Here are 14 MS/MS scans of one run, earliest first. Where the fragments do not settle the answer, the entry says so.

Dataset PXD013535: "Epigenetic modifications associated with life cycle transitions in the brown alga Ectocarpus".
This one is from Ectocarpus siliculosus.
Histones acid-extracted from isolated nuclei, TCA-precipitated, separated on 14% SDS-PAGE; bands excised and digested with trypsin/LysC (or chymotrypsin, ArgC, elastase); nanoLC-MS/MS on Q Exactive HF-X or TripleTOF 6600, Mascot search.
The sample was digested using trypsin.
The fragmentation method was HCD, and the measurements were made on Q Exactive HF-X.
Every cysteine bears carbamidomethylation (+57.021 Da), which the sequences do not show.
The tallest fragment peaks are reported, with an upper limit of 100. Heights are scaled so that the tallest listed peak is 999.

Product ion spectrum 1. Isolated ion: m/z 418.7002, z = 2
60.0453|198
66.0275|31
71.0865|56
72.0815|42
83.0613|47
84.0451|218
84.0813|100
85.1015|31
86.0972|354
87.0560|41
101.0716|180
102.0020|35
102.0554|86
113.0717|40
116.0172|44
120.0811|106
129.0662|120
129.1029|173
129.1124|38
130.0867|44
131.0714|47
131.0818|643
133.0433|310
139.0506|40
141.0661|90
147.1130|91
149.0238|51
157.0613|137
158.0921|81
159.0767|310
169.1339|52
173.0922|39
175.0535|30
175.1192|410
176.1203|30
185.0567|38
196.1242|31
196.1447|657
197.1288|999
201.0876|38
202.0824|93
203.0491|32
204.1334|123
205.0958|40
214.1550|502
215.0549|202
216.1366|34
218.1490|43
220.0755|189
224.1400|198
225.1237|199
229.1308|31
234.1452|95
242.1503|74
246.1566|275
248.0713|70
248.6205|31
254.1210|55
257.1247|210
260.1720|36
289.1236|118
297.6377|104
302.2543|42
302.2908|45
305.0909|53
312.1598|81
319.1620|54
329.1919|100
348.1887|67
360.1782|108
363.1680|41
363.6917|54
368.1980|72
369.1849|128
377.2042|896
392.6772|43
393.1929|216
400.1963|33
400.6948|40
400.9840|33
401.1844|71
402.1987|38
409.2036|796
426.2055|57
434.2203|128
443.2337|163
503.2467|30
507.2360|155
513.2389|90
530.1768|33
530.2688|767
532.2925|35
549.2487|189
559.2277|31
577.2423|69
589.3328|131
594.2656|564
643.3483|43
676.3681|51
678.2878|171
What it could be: {"CSGLANSK": 0.75}
Peak identities: 86.0972 [immonium L/I], 133.0433 [a1], 60.0453 [immonium S], 220.0755 [a2], 129.1029 [y1-H2O], 589.3328 [y6], 84.0813 [immonium K-NH3], 234.1452 [y2], 147.1130 [y1], 248.0713 [b2], 348.1887 [y3], 305.0909 [b3], 676.3681 [y7], 130.0867 [y1-NH3], 87.0560 [immonium N], 402.1987 [y4-NH3], 216.1366 [y2-H2O]

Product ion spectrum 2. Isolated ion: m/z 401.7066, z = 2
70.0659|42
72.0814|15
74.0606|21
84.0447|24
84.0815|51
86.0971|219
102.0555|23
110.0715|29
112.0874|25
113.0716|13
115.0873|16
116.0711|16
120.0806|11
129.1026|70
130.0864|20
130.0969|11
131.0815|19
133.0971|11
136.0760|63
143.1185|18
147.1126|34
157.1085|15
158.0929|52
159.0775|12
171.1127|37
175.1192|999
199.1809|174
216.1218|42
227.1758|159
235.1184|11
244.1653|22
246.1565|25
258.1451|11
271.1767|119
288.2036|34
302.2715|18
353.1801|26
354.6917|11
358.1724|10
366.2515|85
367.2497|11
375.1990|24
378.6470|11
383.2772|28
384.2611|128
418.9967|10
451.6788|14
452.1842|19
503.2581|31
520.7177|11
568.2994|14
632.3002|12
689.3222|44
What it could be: {"LGEQEAR": 0.90}
Peak identities: 175.1192 [y1], 86.0971 [immonium L/I], 158.0929 [y1-NH3], 689.3222 [y6], 171.1127 [b2], 503.2581 [y4], 112.0874 [immonium R-NH3], 246.1565 [y2], 84.0447 [immonium E-H2O], 375.1990 [y3], 102.0555 [immonium E], 143.1185 [a2], 157.1085 [y1-H2O], 632.3002 [y5], 358.1724 [y3-NH3]

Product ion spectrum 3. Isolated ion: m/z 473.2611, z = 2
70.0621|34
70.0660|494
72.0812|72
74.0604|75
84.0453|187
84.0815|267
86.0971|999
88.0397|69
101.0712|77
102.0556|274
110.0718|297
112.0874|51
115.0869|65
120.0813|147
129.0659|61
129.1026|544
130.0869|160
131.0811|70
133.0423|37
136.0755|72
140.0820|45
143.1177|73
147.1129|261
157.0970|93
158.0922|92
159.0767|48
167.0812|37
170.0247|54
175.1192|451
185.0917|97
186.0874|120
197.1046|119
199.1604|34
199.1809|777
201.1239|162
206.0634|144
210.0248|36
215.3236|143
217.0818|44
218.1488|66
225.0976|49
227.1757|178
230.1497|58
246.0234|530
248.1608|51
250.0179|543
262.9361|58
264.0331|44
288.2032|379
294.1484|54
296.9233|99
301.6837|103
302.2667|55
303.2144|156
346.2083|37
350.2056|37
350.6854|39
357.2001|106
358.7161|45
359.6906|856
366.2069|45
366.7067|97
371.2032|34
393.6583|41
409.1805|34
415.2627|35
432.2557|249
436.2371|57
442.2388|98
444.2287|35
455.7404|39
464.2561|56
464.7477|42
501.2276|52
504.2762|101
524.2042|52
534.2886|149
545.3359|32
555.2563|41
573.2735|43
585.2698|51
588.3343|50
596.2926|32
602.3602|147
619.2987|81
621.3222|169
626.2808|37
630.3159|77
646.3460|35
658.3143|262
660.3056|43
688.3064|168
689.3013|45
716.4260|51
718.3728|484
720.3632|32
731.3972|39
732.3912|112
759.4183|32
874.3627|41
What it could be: {"GRLDSELR": 0.55}
Peak identities: 86.0971 [immonium L/I], 175.1192 [y1], 288.2032 [y2], 102.0556 [immonium E], 658.3143 [b6], 84.0453 [immonium E-H2O], 197.1046 [b2-NH3], 732.3912 [y6], 504.2762 [y4], 442.2388 [b4], 158.0922 [y1-NH3], 619.2987 [y5], 630.3159 [a6], 88.0397 [immonium D], 436.2371 [y7-NH3^2+], 464.2561 [prec-H2O^2+], 112.0874 [immonium R-NH3], 464.7477 [prec-NH3^2+]
Apparently also in the isolation window: RWETDEGIEKR (3+), giving 303.2144 [y2], 432.2557 [y3], 545.3359 [y4], 573.2735 [b4], 602.3602 [y5], 688.3064 [b5], 874.3627 [b7]

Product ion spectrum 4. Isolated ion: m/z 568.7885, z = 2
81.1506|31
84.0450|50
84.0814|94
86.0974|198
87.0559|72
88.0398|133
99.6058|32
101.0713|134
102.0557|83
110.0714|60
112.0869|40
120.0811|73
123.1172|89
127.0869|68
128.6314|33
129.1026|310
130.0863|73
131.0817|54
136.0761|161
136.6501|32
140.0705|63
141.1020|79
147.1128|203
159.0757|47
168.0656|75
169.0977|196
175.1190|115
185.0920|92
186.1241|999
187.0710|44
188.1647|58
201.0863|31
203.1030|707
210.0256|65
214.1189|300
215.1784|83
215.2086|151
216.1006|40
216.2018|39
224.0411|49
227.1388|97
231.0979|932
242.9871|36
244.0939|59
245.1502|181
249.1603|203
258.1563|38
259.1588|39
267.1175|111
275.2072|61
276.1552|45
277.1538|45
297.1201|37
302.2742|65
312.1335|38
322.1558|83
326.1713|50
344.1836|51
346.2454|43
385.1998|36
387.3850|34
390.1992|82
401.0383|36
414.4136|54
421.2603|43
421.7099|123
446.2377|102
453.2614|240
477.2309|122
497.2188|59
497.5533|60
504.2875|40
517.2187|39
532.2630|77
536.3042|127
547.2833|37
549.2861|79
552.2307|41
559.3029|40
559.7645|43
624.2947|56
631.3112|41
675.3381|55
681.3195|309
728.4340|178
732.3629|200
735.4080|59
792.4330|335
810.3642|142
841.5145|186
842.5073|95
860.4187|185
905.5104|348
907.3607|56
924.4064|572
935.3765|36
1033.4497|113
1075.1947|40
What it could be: {"YLQGGATPSSR": 0.85}
Peak identities: 249.1603 [a2], 732.3629 [y8], 86.0974 [immonium L/I], 860.4187 [y9], 136.0761 [immonium Y], 101.0713 [immonium Q], 421.7099 [y9-H2O^2+], 175.1190 [y1], 446.2377 [y4], 675.3381 [y7], 84.0450 [immonium Q-NH3], 277.1538 [b2], 112.0869 [immonium R-NH3], 547.2833 [y5]
Apparently also in the isolation window: TELGEM[Oxidation]IAKK (2+), giving 147.1128 [y1], 231.0979 [b2], 275.2072 [y2], 344.1836 [b3], 346.2454 [y3], 735.4080 [y6], 792.4330 [y7], 905.5104 [y8]

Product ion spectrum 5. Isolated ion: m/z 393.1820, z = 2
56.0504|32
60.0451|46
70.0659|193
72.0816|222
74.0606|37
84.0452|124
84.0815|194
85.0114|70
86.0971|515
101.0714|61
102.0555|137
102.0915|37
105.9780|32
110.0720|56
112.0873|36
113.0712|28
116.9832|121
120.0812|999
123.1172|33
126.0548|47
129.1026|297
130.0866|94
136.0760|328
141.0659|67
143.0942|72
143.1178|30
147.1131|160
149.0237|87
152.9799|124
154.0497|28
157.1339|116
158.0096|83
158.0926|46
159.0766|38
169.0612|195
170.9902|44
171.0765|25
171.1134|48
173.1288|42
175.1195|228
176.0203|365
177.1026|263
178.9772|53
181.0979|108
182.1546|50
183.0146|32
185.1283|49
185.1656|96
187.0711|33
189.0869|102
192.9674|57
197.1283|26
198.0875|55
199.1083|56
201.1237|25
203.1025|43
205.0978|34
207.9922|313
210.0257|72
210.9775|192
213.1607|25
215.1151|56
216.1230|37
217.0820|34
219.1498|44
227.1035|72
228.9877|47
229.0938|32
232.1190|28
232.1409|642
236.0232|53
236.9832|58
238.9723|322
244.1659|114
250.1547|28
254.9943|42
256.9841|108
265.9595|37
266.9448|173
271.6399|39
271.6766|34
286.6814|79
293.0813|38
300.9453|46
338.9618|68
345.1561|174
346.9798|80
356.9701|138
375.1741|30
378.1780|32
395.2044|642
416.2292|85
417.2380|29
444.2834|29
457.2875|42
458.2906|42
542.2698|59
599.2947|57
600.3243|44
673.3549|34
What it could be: {"EGGFYGR": 0.85}
Peak identities: 120.0812 [immonium F], 395.2044 [y3], 232.1409 [y2], 136.0760 [immonium Y], 175.1195 [y1], 169.0612 [b2-H2O], 102.0555 [a1], 84.0452 [immonium E-H2O], 542.2698 [y4], 599.2947 [y5], 215.1151 [y2-NH3], 158.0926 [y1-NH3], 271.6399 [y4^2+], 159.0766 [a2], 112.0873 [immonium R-NH3], 187.0711 [b2], 378.1780 [y3-NH3]

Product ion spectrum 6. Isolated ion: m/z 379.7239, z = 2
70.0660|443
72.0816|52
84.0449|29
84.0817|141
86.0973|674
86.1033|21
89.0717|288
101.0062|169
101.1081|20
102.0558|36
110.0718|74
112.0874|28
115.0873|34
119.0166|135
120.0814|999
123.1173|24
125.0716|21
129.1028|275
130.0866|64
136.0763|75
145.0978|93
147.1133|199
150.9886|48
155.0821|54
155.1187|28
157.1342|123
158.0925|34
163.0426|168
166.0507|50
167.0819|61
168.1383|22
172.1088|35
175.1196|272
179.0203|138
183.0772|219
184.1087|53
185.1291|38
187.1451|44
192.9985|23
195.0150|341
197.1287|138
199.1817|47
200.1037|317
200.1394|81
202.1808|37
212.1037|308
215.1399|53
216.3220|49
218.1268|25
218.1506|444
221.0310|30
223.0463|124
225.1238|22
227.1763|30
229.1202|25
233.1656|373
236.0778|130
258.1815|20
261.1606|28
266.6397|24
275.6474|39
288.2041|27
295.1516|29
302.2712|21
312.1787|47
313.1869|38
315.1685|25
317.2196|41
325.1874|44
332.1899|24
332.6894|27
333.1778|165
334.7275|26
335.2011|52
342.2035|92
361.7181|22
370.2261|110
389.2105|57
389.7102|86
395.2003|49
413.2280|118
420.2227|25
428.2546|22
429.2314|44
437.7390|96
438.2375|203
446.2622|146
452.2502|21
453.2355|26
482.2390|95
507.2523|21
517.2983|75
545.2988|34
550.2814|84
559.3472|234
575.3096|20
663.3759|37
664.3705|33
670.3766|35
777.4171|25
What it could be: {"AQLLDAK": 0.80}
Peak identities: 86.0973 [immonium L/I], 218.1506 [y2], 200.1037 [b2], 129.1028 [y1-H2O], 559.3472 [y5], 183.0772 [b2-NH3], 147.1133 [y1], 333.1778 [y3], 446.2622 [y4], 84.0817 [immonium K-NH3], 342.2035 [internal LLD], 200.1394 [y2-H2O], 130.0866 [y1-NH3], 335.2011 [y6-H2O^2+], 429.2314 [y4-NH3], 313.1869 [b3], 172.1088 [a2], 670.3766 [y6-NH3], 84.0449 [immonium Q-NH3], 315.1685 [y3-H2O], 428.2546 [y4-H2O], 101.1081 [immonium K]

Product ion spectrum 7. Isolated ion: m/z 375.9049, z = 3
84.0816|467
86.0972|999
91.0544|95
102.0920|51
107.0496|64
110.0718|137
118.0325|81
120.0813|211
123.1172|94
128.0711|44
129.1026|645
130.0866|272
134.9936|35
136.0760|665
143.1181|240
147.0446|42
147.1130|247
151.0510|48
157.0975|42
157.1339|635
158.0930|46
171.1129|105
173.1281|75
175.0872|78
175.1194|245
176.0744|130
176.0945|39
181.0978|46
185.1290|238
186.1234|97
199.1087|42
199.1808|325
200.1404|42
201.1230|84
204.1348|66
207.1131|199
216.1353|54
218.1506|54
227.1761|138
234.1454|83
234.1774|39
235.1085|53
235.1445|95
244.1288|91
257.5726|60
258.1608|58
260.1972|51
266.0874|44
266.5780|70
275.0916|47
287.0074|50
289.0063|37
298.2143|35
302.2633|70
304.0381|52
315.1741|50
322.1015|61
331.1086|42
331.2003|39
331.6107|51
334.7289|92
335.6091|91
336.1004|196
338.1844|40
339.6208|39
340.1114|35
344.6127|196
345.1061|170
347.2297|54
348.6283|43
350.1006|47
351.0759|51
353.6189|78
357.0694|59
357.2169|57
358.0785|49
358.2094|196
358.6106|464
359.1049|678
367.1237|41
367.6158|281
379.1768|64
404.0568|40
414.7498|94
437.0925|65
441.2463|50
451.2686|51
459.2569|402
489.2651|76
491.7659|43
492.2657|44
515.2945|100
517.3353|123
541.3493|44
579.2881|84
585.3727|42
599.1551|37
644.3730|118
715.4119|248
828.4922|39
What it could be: {"AILLAGKPGTGK": 0.95}
Peak identities: 86.0972 [immonium L/I], 129.1026 [y1-H2O], 157.1339 [a2], 84.0816 [immonium K-NH3], 459.2569 [y5], 130.0866 [y1-NH3], 715.4119 [y8], 147.1130 [y1], 185.1290 [b2], 358.2094 [y8^2+], 644.3730 [y7], 186.1234 [y2-H2O], 414.7498 [y9^2+], 204.1348 [y2], 441.2463 [y5-H2O], 828.4922 [y9], 298.2143 [b3]

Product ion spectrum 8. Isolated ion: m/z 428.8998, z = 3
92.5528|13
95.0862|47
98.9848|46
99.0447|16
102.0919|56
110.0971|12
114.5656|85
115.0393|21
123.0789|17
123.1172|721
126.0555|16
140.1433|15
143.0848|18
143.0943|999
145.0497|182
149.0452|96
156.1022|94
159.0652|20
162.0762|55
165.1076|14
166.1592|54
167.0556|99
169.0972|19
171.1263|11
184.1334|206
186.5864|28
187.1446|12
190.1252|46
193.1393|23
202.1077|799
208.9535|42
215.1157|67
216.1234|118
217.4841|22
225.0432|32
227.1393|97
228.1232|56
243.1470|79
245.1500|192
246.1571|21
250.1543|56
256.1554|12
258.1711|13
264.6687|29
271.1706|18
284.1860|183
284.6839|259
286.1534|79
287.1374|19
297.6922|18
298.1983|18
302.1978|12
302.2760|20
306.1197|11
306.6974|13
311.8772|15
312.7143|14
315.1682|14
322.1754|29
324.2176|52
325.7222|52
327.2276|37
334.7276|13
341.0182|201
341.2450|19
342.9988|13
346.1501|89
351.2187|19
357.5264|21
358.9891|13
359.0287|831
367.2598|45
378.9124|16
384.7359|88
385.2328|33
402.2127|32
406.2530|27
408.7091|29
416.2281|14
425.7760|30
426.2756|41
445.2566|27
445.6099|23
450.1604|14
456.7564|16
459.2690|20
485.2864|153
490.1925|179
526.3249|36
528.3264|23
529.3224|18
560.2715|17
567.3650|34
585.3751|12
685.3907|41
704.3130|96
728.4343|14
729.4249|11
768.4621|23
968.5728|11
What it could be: no confident match

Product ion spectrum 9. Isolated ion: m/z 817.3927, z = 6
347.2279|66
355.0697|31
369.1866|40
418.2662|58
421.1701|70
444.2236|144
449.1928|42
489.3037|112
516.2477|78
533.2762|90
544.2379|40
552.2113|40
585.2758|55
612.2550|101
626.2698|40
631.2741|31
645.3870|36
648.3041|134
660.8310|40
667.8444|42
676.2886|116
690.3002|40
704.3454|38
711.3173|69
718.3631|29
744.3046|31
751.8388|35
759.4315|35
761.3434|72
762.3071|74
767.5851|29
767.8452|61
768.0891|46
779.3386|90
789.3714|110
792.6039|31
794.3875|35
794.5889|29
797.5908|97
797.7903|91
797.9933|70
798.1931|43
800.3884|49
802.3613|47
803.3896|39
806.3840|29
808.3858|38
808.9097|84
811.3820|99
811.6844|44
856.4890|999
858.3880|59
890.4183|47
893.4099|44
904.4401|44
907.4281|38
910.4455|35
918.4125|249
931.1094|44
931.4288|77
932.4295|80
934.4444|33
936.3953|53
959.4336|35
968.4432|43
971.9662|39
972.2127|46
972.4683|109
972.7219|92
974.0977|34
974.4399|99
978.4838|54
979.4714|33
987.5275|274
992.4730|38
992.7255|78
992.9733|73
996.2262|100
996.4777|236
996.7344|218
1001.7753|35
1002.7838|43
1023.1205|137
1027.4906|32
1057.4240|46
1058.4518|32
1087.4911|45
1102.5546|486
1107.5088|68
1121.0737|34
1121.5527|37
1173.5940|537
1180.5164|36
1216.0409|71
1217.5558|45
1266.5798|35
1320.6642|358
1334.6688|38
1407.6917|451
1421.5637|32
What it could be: not identified

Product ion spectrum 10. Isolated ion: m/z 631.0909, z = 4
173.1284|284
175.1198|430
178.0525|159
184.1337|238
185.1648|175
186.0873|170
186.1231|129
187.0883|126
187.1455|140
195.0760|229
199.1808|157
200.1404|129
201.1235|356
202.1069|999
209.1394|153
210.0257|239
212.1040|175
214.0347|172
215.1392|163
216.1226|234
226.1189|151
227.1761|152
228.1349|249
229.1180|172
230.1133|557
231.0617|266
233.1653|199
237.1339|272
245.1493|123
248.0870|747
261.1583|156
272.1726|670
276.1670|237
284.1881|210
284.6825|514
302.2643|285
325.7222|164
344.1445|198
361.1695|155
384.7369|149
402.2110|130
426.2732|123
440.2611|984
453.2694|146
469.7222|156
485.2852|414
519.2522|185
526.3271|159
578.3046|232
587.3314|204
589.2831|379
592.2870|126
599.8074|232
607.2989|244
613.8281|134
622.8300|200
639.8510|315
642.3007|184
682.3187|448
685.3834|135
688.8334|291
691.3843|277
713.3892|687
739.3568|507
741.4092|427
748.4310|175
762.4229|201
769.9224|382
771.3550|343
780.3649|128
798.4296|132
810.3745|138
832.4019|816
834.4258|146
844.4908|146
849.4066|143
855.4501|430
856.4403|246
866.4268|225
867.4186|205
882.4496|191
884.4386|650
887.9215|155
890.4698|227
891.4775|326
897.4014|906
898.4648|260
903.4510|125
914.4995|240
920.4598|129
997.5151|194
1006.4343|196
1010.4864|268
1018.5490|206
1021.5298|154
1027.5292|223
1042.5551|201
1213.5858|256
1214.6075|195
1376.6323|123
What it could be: {"HVGDKDRPFLLFLQGGPGFPAPR": 0.98}
Peak identities: 440.2611 [y4], 713.3892 [b12^2+], 272.1726 [y2], 175.1198 [y1], 855.4501 [y9], 741.4092 [y7], 769.9224 [b13^2+], 639.8510 [b11^2+], 237.1339 [b2], 587.3314 [y5], 762.4229 [y21^3+], 212.1040 [internal GGP], 209.1394 [a2], 613.8281 [y12-NH3^2+], 798.4296 [y8]

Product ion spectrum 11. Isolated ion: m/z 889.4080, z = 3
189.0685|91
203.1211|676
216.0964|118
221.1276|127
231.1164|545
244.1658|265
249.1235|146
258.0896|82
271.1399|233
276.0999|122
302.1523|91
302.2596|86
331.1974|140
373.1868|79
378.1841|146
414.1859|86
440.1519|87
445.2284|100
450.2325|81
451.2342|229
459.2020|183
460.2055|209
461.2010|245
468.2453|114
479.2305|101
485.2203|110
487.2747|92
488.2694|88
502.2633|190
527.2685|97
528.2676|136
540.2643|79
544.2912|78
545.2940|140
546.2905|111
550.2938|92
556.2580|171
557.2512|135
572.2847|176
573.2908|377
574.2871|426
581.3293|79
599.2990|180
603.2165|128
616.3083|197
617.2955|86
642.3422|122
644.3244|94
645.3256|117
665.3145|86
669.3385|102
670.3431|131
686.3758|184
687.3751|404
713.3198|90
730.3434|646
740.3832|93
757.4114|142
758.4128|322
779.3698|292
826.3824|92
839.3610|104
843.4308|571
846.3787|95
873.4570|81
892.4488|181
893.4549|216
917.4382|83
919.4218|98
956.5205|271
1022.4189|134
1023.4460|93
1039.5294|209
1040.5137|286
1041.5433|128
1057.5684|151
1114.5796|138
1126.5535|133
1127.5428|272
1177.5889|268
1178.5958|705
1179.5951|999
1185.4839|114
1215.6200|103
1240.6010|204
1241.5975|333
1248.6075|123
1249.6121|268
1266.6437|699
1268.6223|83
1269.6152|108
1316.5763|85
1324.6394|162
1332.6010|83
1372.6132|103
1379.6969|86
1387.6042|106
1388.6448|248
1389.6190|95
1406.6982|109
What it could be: unidentified

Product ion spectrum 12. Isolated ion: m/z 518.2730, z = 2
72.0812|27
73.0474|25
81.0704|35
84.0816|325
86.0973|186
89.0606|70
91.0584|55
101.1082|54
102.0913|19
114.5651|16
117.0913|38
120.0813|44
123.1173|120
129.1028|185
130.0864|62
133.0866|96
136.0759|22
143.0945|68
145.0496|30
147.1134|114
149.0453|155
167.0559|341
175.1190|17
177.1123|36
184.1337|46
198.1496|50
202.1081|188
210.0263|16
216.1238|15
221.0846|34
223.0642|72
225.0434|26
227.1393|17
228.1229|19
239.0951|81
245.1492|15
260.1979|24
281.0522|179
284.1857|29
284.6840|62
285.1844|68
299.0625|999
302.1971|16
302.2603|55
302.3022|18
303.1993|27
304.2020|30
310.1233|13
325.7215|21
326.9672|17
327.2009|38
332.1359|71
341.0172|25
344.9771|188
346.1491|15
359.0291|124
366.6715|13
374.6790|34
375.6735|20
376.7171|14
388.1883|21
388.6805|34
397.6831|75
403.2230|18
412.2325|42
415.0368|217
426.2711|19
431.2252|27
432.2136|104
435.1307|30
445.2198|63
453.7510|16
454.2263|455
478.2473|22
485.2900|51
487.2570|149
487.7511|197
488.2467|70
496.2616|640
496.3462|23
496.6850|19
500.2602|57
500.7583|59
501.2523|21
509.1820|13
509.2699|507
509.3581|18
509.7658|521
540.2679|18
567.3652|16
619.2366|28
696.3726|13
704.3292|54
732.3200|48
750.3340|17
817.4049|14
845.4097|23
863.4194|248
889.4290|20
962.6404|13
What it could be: unidentified

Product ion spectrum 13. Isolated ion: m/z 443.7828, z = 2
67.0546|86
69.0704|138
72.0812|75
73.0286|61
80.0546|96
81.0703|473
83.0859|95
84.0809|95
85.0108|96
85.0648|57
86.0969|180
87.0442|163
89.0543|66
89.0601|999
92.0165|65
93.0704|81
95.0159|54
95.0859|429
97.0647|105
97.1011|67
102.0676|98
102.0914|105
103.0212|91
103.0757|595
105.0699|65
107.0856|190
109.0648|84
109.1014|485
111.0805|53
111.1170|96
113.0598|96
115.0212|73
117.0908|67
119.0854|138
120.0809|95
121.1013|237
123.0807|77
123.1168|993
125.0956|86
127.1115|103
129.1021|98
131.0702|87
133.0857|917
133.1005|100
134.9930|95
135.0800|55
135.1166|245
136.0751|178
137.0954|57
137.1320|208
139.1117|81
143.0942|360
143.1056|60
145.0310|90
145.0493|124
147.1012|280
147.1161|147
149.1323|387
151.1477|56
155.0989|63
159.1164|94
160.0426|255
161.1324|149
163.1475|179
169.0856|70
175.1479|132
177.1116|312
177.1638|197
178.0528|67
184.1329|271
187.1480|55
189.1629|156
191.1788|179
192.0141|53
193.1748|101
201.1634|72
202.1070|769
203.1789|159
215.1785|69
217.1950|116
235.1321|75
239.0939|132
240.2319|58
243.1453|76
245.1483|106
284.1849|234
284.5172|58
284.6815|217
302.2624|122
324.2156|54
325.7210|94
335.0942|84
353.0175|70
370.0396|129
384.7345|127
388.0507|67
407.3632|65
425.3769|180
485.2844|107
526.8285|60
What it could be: no peptide assigned

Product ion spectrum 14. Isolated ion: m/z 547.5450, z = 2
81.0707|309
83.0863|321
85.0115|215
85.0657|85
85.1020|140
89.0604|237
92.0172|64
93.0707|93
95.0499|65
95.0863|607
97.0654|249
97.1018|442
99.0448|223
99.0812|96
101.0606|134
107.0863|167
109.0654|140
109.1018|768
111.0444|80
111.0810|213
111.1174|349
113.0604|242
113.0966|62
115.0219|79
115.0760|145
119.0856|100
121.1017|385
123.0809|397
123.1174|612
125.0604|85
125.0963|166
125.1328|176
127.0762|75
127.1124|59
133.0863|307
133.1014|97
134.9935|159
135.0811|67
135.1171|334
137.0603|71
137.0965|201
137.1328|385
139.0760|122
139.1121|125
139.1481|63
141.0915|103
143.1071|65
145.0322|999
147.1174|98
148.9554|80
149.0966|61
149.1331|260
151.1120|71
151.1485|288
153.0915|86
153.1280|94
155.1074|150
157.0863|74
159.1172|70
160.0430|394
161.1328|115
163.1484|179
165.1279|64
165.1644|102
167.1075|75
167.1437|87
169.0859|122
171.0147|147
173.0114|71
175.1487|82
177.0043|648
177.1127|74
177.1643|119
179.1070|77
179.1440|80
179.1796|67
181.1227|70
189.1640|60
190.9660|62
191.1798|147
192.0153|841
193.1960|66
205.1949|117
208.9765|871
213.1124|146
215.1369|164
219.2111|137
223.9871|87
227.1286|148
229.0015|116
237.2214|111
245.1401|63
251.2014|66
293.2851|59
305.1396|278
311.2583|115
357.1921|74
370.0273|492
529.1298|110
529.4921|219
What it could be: unassigned